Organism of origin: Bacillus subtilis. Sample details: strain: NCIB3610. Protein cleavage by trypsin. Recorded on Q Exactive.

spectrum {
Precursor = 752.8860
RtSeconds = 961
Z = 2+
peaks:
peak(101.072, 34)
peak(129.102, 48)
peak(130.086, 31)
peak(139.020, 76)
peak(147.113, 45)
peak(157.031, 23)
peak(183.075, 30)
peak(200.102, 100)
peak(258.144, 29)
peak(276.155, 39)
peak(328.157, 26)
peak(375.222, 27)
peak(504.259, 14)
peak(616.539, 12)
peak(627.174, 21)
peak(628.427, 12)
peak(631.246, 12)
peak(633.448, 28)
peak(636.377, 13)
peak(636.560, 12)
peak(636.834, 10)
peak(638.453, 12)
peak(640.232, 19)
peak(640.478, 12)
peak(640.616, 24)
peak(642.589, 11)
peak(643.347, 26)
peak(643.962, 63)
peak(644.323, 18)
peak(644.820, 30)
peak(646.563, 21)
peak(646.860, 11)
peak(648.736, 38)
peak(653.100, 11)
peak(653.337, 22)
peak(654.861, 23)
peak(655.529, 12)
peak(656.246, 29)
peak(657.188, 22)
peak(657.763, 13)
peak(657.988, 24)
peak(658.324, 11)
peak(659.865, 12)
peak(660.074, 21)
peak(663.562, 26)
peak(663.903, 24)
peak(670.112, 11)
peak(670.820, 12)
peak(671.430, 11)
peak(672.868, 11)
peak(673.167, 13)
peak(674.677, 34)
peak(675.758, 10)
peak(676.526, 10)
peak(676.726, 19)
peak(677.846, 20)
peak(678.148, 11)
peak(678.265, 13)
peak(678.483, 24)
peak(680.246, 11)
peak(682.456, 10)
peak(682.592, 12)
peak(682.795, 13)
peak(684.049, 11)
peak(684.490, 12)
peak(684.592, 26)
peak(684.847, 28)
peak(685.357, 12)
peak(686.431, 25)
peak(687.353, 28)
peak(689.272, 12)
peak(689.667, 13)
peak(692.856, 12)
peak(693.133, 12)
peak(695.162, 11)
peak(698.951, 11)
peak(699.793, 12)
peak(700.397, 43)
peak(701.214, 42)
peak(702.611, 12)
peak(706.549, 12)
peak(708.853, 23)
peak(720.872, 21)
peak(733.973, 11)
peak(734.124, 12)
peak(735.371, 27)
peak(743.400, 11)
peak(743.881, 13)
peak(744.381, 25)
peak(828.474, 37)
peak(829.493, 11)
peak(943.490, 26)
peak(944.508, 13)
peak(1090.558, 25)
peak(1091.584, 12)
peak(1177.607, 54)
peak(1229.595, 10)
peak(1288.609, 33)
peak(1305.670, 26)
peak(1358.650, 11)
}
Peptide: AQQSFDKPVEVQ[+0.9840]K (confidence 0.99)
Elemental formula: C66H105N17O23; Precursor mass error: +0.3 ppm; Backbone bonds with an ion: 9 of 12; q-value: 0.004; Protein match: Dihydrolipoyllysine-residue succinyltransferase component of 2-oxoglutarate dehydrogenase complex (odhB, P16263)
Interpreted peaks:
101.072	imm Q
129.102	y1-18
130.086	y1-17
147.113	y1
183.075	b2-17
200.102	b2
258.144	y2-18
276.155	y2
328.157	b3
375.222	y3
504.259	y4
644.323	y11-18^2+
644.820	y11-17^2+
653.337	y11^2+
670.820	b12-18^2+
700.397	y6
708.853	y12-17^2+
743.881	parent-18^2+
744.381	parent-17^2+
828.474	y7
1090.558	y9
1177.607	y10
1229.595	b11
1305.670	y11
1358.650	b12